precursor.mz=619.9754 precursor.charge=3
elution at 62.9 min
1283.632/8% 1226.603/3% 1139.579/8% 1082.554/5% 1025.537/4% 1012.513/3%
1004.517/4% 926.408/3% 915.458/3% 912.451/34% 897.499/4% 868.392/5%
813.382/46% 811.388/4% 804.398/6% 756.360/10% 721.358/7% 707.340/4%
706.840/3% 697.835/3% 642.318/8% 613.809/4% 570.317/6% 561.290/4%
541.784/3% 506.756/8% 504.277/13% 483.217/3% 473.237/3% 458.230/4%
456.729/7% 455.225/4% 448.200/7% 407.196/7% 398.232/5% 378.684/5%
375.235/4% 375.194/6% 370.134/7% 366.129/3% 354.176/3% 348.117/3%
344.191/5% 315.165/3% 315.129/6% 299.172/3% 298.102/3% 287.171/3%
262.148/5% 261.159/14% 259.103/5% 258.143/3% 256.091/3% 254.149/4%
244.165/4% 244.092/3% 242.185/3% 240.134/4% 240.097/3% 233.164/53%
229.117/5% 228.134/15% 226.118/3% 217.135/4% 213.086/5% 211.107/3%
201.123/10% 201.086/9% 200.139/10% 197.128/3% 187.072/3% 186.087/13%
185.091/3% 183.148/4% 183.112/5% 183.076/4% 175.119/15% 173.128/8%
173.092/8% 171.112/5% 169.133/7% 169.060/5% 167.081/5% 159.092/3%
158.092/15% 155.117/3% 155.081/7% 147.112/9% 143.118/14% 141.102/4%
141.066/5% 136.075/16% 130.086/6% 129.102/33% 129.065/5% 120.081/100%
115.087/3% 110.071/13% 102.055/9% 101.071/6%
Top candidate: FLNAEGSGGIVGHDEISR (firm)
Precursor error: +1.4 ppm; Share of listed intensity explained: 65%; Bond coverage: 14 of 17; Protein's organism: Homo sapiens
Annotated peaks: {"102.055": "imm. E", "110.071": "imm. H", "120.081": "imm. F", "143.118": "internal-GI-CO", "158.092": "y1-NH3+", "169.060": "internal-EG-H2O", "171.112": "internal-GI", "173.092": "internal-AE-CO", "173.128": "internal-IS-CO", "175.119": "y1+", "183.076": "internal-AE-H2O", "183.112": "internal-IS-H2O", "186.087": "internal-NA", "187.072": "internal-EG", "200.139": "internal-LN-CO", "201.086": "internal-AE", "201.123": "internal-IS", "228.134": "internal-LN", "233.164": "a2+", "259.103": "internal-GSGG", "261.159": "b2+", "262.148": "y2+", "299.172": "internal-LNA", "315.129": "internal-NAE", "315.165": "internal-SGGI", "375.235": "y3+", "378.684": "y6++", "407.196": "y7++", "456.729": "y8++", "504.277": "y4+", "541.784": "y10++", "561.290": "y11-H2O++", "613.809": "y12++", "642.318": "y13++", "697.835": "y14-H2O++", "706.840": "y14++", "707.340": "y14++ iso1", "756.360": "y6+", "813.382": "y7+", "912.451": "y8+", "1025.537": "y9+", "1082.554": "y10+", "1139.579": "y11+", "1226.603": "y12+", "1283.632": "y13+"}

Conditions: The specimen is from Homo sapiens. The sample: material: peripheral blood mononuclear cells; treatment: inflammatory stimulation; extract: nuclear proteins; method: Q Exactive LC-MS/MS. The peptides come from proteins digested with trypsin. Acquired with HCD fragmentation.